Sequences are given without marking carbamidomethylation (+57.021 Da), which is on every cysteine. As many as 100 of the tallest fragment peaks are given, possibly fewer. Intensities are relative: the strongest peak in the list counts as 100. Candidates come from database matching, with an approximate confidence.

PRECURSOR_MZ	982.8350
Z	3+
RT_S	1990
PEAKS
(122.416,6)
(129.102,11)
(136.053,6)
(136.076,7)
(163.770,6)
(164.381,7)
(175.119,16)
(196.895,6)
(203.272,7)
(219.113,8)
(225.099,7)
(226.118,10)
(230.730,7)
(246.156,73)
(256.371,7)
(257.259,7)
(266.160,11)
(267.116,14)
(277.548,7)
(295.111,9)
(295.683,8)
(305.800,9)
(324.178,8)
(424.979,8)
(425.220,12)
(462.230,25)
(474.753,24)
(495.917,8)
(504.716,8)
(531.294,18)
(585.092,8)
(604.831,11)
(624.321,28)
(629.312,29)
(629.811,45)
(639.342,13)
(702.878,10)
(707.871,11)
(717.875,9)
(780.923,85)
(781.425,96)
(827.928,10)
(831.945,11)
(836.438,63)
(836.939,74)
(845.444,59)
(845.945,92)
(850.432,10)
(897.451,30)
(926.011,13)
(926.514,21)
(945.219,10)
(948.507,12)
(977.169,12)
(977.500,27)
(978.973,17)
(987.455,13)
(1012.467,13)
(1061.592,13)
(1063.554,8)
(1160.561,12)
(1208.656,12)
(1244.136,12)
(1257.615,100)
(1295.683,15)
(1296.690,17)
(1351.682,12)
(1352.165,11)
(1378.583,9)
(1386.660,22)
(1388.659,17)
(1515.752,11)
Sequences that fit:
  RASHTAPQVLFSHKEPPLELMDTDAR [firm]
Chemical formula: C128H204N38O40S
Error: +0.5 ppm
Share of listed intensity explained: 69%
Bond coverage: 13 of 25
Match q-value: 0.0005
Precursor neutral mass: 2945.483 Da
Annotation: y1 at 175.12 | internal-SH at 225.10 | internal-PQ at 226.12 | y2 at 246.16 | internal-HK at 266.16 | b8^2+ at 425.22 | y4 at 462.23 | b9^2+ at 474.75 | b10^2+ at 531.29 | b11^2+ at 604.83 | b6 at 624.32 | y11^2+ at 629.31 | b12-H2O^2+ at 639.34 | b13-H2O^2+ at 707.87 | b14^2+ at 780.92 | b14^2+ isotope at 781.43 | b15-H2O^2+ at 836.44 | b15-NH3^2+ at 836.94 | b15^2+ at 845.44 | b15^2+ isotope at 845.95 | b9 at 948.51 | prec-NH3^3+ at 977.17 | prec-NH3^3+ isotope at 977.50 | b10 at 1061.59 | b19^2+ at 1063.55 | y10 at 1160.56 | b11 at 1208.66 | y11 at 1257.62 | b12 at 1295.68 | b12 isotope at 1296.69 | y12 at 1386.66

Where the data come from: Digestion protease: trypsin. The instrument was Orbitrap Fusion.